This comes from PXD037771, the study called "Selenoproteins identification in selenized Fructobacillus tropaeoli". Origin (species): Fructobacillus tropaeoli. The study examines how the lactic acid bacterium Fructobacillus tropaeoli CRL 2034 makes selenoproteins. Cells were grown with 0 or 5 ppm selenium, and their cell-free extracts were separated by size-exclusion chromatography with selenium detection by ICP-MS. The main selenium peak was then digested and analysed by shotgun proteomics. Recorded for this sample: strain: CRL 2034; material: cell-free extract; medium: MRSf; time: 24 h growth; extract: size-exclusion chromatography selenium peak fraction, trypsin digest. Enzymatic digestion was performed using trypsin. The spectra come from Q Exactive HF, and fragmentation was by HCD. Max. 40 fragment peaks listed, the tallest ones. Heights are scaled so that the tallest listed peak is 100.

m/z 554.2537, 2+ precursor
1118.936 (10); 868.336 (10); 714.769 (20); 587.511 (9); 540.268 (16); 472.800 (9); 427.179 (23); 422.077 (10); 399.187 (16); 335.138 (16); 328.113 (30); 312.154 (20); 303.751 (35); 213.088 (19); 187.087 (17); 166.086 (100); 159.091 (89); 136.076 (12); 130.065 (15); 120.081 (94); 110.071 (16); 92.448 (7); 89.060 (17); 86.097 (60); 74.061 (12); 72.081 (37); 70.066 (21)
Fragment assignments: y1+ +F at 166.086 | b2+ +DP at 213.088 | b3+ +D at 328.113 | b4+ +V at 427.179 | b5+ +L at 540.268 | a4+ at 399.187 | PDV internal at 312.154 | immonium P at 70.066 | immonium V at 72.081 | immonium T at 74.061 | immonium L/I at 86.097 | immonium F at 120.081 | immonium W at 159.091
What it could be:
#1 DPDVLDTWF [very high]
Molecular formula: C52H70N10O17; Calculated mass: 1106.4920 Da; Matched intensity: 72%; Backbone bonds with an ion: 5 of 8; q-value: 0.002; Protein: Valine--tRNA ligase (valS, A0A3F3GZL7); Protein positions: 455-463; Termini: one end was not made by the enzyme; Order not shown by the fragments: D1-P2, D6-W8